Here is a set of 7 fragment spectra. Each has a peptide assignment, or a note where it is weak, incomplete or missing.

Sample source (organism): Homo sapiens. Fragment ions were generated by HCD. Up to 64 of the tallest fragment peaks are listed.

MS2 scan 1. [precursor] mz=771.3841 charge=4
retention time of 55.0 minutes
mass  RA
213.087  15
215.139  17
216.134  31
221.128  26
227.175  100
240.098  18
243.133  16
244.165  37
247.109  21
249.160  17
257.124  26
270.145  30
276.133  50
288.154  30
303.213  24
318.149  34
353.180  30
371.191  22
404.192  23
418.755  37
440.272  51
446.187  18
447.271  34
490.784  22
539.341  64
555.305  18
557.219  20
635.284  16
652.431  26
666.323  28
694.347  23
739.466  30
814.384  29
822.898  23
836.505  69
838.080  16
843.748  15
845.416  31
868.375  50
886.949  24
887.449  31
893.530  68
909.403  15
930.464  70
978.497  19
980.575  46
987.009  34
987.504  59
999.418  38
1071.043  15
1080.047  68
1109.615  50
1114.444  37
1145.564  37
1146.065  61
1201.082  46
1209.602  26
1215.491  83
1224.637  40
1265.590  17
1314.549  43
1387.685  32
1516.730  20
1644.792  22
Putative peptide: SLSTFQQMWISKQEYDESGPSIVHRK picked at isotope +1
Confidence: probable, 90%
Mods: none
Molecular formula: C136H209N37O43S
What each peak is:
| m/z | ion |
|---|---|
| 216.134 | internal-SK |
| 257.124 | internal-QQ |
| 270.145 | b(3)-H2O |
| 276.133 | internal-FQ |
| 288.154 | b(3) |
| 303.213 | y(2) |
| 371.191 | b(4)-H2O |
| 404.192 | internal-FQQ |
| 418.755 | y(7)²⁺ |
| 440.272 | y(3) |
| 446.187 | internal-QMW |
| 447.271 | y(8)²⁺ |
| 490.784 | y(9)²⁺ |
| 539.341 | y(4) |
| 555.305 | y(10)²⁺ |
| 652.431 | y(5) |
| 694.347 | y(12)²⁺ |
| 739.466 | y(6) |
| 814.384 | y(14)-NH3²⁺ |
| 822.898 | y(14)²⁺ |
| 836.505 | y(7) |
| 886.949 | y(15)²⁺ |
| 887.449 | y(15)²⁺ isotope |
| 893.530 | y(8) |
| 930.464 | y(16)²⁺ |
| 978.497 | y(17)-NH3²⁺ |
| 980.575 | y(9) |
| 987.009 | y(17)²⁺ |
| 987.504 | y(17)²⁺ isotope |
| 1071.043 | y(18)-H2O²⁺ |
| 1080.047 | y(18)²⁺ |
| 1109.615 | y(10) |
| 1145.564 | y(19)²⁺ |
| 1146.065 | y(19)²⁺ isotope |
| 1201.082 | y(20)-NH3²⁺ |
| 1209.602 | y(20)²⁺ |
| 1224.637 | y(11) |
| 1387.685 | y(12) |
| 1516.730 | y(13) |
| 1644.792 | y(14) |

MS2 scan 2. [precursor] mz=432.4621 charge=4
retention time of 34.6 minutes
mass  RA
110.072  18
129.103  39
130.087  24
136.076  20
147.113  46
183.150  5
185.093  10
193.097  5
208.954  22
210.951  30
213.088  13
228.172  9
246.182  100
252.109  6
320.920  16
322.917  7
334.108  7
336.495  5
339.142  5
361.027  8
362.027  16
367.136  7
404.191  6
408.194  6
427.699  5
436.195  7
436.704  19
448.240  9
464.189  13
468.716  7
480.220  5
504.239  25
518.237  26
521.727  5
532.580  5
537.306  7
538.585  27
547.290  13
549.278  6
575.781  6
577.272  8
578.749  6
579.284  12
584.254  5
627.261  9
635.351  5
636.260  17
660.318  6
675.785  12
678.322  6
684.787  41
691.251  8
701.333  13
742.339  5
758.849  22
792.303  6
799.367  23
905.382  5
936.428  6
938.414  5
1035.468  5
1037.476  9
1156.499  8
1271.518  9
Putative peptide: LPDGGHLTHGYMSDVK
Confidence: confident, 99%
Mods: none
Molecular formula: C75H115N21O24S
Protein match: Serine hydroxymethyltransferase, mitochondrial (SHMT2, P34897)
Organism: Homo sapiens
What each peak is:
| m/z | ion |
|---|---|
| 110.072 | immonium H |
| 129.103 | y(1)-H2O |
| 130.087 | y(1)-NH3 |
| 136.076 | immonium Y |
| 147.113 | y(1) |
| 183.150 | a(2) |
| 185.093 | internal-PD-CO |
| 213.088 | internal-PD |
| 228.172 | y(2)-H2O |
| 246.182 | y(2) |
| 252.109 | internal-GGH |
| 334.108 | internal-MSD |
| 367.136 | internal-DGGH |
| 404.191 | y(15)⁴⁺ |
| 448.240 | y(4) |
| 464.189 | internal-PDGGH |
| 468.716 | y(8)²⁺ |
| 538.585 | y(15)³⁺ |
| 549.278 | a(6) |
| 575.781 | y(10)²⁺ |
| 577.272 | b(6) |
| 579.284 | y(5) |
| 701.333 | y(13)²⁺ |
| 742.339 | y(6) |
| 758.849 | y(14)²⁺ |
| 799.367 | y(7) |
| 936.428 | y(8) |
| 1037.476 | y(9) |

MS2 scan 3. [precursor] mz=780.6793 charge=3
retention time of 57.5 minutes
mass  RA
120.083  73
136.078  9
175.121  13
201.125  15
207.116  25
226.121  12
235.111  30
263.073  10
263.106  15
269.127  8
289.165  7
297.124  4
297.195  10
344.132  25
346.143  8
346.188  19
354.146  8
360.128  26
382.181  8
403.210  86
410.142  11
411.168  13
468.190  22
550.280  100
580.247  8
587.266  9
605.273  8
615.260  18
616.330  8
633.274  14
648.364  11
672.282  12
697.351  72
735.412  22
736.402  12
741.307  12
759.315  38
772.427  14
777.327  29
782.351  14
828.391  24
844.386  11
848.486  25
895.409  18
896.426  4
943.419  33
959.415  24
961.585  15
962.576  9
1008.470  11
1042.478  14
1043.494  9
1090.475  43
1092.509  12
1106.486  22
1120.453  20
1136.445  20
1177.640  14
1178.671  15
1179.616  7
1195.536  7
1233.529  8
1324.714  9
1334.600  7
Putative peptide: unassigned

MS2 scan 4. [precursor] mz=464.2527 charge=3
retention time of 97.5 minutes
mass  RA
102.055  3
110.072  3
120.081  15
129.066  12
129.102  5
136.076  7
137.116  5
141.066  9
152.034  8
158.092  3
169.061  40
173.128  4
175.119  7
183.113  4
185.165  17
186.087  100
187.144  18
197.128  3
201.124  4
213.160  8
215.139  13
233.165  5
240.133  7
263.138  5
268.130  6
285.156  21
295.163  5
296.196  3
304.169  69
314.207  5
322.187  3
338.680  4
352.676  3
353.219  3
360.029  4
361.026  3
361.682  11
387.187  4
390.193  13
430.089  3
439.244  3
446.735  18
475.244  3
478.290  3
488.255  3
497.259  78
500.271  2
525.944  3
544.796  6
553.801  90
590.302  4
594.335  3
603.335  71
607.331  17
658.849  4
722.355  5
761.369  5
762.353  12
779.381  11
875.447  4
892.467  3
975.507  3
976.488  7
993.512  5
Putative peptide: GQVITIGN[+0.9840]ERFR
Confidence: confident, 99%
Mods: deamidation on N8
Molecular formula: C60H99N19O19
What each peak is:
| m/z | ion |
|---|---|
| 102.055 | immonium E |
| 120.081 | immonium F |
| 158.092 | a(2) |
| 169.061 | b(2)-NH3 |
| 175.119 | y(1) |
| 185.165 | internal-VI-CO |
| 186.087 | b(2) |
| 187.144 | internal-IT-CO |
| 197.128 | internal-IT-H2O |
| 213.160 | internal-VI |
| 215.139 | internal-IT |
| 268.130 | b(3)-NH3 |
| 285.156 | b(3) |
| 295.163 | y(4)-H2O²⁺ |
| 296.196 | internal-VIT-H2O |
| 304.169 | y(4)²⁺ |
| 314.207 | internal-VIT |
| 322.187 | y(2) |
| 352.676 | y(5)-H2O²⁺ |
| 361.682 | y(5)²⁺ |
| 387.187 | internal-TIGN[+0.9840] |
| 390.193 | y(6)²⁺ |
| 446.735 | y(7)²⁺ |
| 478.290 | y(3) |
| 488.255 | y(8)-H2O²⁺ |
| 497.259 | y(8)²⁺ |
| 544.796 | y(9)-H2O²⁺ |
| 553.801 | y(9)²⁺ |
| 590.302 | y(4)-NH3 |
| 594.335 | y(10)-H2O²⁺ |
| 603.335 | y(10)²⁺ |
| 607.331 | y(4) |
| 658.849 | y(11)-NH3²⁺ |
| 722.355 | y(5) |
| 761.369 | y(6)-H2O |
| 762.353 | y(6)-NH3 |
| 779.381 | y(6) |
| 892.467 | y(7) |
| 975.507 | y(8)-H2O |
| 976.488 | y(8)-NH3 |
| 993.512 | y(8) |

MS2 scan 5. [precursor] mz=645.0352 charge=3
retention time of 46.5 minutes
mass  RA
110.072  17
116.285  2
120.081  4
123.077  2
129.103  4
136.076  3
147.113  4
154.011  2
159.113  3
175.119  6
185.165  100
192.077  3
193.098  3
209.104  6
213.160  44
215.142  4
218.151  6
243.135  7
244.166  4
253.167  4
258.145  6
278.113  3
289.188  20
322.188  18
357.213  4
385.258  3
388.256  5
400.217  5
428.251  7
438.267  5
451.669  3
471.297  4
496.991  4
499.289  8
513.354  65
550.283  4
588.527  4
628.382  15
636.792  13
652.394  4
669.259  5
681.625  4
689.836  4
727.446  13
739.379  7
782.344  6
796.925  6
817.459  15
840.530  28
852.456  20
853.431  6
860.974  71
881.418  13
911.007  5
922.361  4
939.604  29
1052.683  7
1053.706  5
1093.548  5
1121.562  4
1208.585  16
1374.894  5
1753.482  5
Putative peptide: LVSGGTDNHLVLVDLRPK
Confidence: confident, 99%
Mods: none
Molecular formula: C85H145N25O26
Protein match: Serine hydroxymethyltransferase, mitochondrial (SHMT2, P34897)
Organism: Homo sapiens
What each peak is:
| m/z | ion |
|---|---|
| 110.072 | immonium H |
| 129.103 | y(1)-H2O |
| 147.113 | y(1) |
| 185.165 | a(2) |
| 213.160 | b(2) |
| 244.166 | y(2) |
| 357.213 | b(4) |
| 513.354 | y(4) |
| 628.382 | y(5) |
| 652.394 | y(11)²⁺ |
| 727.446 | y(6) |
| 817.459 | y(15)²⁺ |
| 840.530 | y(7) |
| 852.456 | y(16)-NH3²⁺ |
| 860.974 | y(16)²⁺ |
| 881.418 | b(9) |
| 939.604 | y(8) |
| 1052.683 | y(9) |
| 1093.548 | b(11) |

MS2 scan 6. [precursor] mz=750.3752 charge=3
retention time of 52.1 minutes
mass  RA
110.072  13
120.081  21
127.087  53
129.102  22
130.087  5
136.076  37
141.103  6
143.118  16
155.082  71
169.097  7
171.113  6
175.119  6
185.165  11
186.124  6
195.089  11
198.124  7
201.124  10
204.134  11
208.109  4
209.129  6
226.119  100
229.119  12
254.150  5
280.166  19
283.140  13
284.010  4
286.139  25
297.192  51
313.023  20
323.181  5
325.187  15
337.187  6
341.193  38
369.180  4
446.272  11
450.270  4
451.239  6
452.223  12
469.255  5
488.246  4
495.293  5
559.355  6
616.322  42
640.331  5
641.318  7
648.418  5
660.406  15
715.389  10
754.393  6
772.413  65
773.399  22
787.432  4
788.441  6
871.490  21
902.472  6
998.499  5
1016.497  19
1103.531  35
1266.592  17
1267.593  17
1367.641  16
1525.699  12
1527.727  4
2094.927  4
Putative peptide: [+43.0058]-PAVGIDLGTTYSC[+57.0215]VGVFQHGK
Confidence: probable, 90%
Mods: carbamylation on the N-terminus and carbamidomethylation on C13
Molecular formula: C99H153N27O31S
Protein match: Heat shock cognate 71 kDa protein (HSPA8, P11142)
Organism: Homo sapiens
What each peak is:
| m/z | ion |
|---|---|
| 110.072 | immonium H |
| 120.081 | immonium F |
| 129.102 | y(1)-H2O |
| 130.087 | y(1)-NH3 |
| 136.076 | immonium Y |
| 186.124 | y(2)-H2O |
| 204.134 | y(2) |
| 286.139 | internal-GID |
| 341.193 | y(3) |
| 452.223 | y(4)-NH3 |
| 469.255 | y(4) |
| 616.322 | y(5) |
| 641.318 | y(11)²⁺ |
| 715.389 | y(6) |
| 772.413 | y(7) |
| 871.490 | y(8) |

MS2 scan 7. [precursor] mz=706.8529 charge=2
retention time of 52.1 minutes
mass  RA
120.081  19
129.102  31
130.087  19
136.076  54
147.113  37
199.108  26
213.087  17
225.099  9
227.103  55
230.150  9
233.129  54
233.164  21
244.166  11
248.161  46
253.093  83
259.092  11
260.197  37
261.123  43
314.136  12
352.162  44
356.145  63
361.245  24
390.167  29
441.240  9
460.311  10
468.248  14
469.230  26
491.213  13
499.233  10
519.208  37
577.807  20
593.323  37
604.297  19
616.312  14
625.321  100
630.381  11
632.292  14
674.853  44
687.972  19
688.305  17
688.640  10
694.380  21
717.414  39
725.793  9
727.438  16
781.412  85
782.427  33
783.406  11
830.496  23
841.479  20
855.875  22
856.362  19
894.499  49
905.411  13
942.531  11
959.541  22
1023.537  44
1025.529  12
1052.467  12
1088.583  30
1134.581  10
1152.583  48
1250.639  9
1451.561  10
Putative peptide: YPEEISSM[+15.9949]VLTK
Confidence: confident, 99%
Mods: oxidation on M8
Molecular formula: C62H101N13O22S
What each peak is:
| m/z | ion |
|---|---|
| 129.102 | y(1)-H2O |
| 130.087 | y(1)-NH3 |
| 136.076 | immonium Y |
| 147.113 | y(1) |
| 199.108 | internal-PE-CO |
| 227.103 | internal-PE |
| 230.150 | y(2)-H2O |
| 233.129 | a(2) |
| 248.161 | y(2) |
| 259.092 | internal-EE |
| 261.123 | b(2) |
| 356.145 | internal-PEE |
| 361.245 | y(3) |
| 390.167 | b(3) |
| 460.311 | y(4) |
| 469.230 | internal-PEEI |
| 491.213 | a(4) |
| 519.208 | b(4) |
| 593.323 | y(11)-CH4SO²⁺ |
| 604.297 | a(5) |
| 616.312 | y(11)-H2O²⁺ |
| 625.321 | y(11)²⁺ |
| 630.381 | y(6)-CH4SO |
| 632.292 | b(5) |
| 674.853 | prec-CH4SO²⁺ |
| 694.380 | y(6) |
| 717.414 | y(7)-CH4SO |
| 781.412 | y(7) |
| 830.496 | y(8)-CH4SO |
| 894.499 | y(8) |
| 959.541 | y(9)-CH4SO |
| 1023.537 | y(9) |
| 1052.467 | b(9) |
| 1088.583 | y(10)-CH4SO |
| 1134.581 | y(10)-H2O |
| 1152.583 | y(10) |